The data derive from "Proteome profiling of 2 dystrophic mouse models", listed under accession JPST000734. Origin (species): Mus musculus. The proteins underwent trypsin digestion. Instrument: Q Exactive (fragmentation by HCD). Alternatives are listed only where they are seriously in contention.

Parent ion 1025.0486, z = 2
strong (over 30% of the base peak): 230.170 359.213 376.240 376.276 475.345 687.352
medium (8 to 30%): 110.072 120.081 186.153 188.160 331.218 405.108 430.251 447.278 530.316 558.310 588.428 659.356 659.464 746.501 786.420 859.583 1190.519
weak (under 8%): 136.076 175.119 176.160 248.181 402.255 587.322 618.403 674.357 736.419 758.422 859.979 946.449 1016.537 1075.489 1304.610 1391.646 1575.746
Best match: [TMT6plex]-EAQEVC[Carbamidomethyl]EDLSALVK[TMT6plex]
How sure: 99%
Formula: C82[13C]8H151N19[15N]2O30S
Mass error: -1.9 ppm
Cleavages seen: 13 of 13
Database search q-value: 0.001
Neutral mass: 2048.083 Da
Assigned peaks:
m/z 230.170: whole tag
m/z 331.218: a1+
m/z 359.213: b1+
m/z 376.276: y1+
m/z 402.255: a2+
m/z 405.108: internal-C[Carbamidomethyl]ED
m/z 430.251: b2+
m/z 475.345: y2+
m/z 530.316: a3+
m/z 558.310: b3+
m/z 588.428: y3+
m/z 659.356: a4+
m/z 659.464: y4+
m/z 687.352: b4+
m/z 746.501: y5+
m/z 758.422: a5+
m/z 786.420: b5+
m/z 859.583: y6+
m/z 946.449: b6+
m/z 1016.537: prec-NH3++
m/z 1075.489: b7+
m/z 1190.519: b8+